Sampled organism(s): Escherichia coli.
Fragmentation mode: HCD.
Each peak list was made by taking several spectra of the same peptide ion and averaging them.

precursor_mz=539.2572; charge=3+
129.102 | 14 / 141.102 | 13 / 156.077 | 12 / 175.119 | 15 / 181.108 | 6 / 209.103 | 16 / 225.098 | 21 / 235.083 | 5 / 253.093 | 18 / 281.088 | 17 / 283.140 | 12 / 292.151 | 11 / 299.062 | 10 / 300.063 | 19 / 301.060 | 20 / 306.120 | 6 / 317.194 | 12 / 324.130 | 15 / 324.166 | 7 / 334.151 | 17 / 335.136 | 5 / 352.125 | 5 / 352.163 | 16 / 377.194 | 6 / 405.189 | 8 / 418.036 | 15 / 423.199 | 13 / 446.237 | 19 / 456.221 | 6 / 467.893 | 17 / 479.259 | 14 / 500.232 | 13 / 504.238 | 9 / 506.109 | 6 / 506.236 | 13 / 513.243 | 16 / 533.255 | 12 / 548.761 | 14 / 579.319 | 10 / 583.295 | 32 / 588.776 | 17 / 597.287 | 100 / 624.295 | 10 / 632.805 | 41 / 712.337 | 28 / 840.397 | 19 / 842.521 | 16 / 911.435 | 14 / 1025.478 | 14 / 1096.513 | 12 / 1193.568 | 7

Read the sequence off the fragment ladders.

The precursor's neutral mass is 1614.750 Da, given m/z 539.2572 and charge 3+.

In the y series, reading runs from the C-terminus and begins at water plus a proton (19.018):
y1 175.119: +156.101 = R
y3 317.194: +142.075 = possibly A + A
y4 446.237: +129.043 = E
y5 583.295: +137.058 = H
y6 712.337: +129.042 = E
y7 840.397: +128.060 = Q
y8 911.435: +71.038 = A
y9 1025.478: +114.043 = N
y10 1096.513: +71.035 = A
y11 1193.568: +97.055 = P
Last y ion to MH+: 422.19 = an unresolved gap

b series, N-terminal residue first, counted from a proton (1.007):
b 352.163: +351.156 = an unresolved gap
b 423.199: +71.036 = A

That gives (351.156 Da)APANAQEHE(142.075 Da)R; these steps do not settle the rest.

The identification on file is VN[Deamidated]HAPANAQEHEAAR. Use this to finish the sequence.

VN[Deamidated]H accounts for the 351.156 gap (calc. 351.154).
AA accounts for the 142.075 gap (calc. 142.074).
Whole peptide: calculated 1614.750 Da, measured 1614.750.

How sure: confident, 99%
Assigned peaks:
ion	m/z
y1+	175.119
HA-CO internal	181.108
HA internal	209.103
N[Deamidated]H-CO internal	225.098
N[Deamidated]H internal	253.093
PAN internal	283.140
y5++	292.151
y3+	317.194
N[Deamidated]HA internal	324.130
a3+	324.166
b3-H2O+	334.151
b3-NH3+	335.136
b3+	352.163
HAPA internal	377.194
b4-H2O+	405.189
b4+	423.199
y4+	446.237
y8++	456.221
y13+++	467.893
y9-H2O++	504.238
y14+++	506.236
y9++	513.243
p-H2O+++	533.255
y10++	548.761
y5+	583.295
y11-NH3++	588.776
y11++	597.287
y12-NH3++	624.295
y12++	632.805
y6+	712.337
y7+	840.397
y8+	911.435
y9+	1025.478
y10+	1096.513
y11+	1193.568